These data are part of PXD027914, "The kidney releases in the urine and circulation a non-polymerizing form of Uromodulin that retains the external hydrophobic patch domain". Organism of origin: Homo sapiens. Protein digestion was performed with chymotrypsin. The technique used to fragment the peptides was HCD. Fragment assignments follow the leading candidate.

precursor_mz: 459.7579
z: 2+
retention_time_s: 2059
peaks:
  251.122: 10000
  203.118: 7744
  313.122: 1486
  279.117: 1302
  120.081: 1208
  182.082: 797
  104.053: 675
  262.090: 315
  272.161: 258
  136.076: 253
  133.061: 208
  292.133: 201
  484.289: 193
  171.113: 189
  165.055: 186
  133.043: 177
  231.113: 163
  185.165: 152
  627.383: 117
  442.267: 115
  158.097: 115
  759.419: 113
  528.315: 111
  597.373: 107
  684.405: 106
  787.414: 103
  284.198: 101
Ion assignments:
133.043 → C(cam) immonium
292.133 → y2
528.315 → b5
627.383 → b6
759.419 → a7
787.414 → b7
First choice: NKATLVC[+57.0215]L
Est. probability: 55%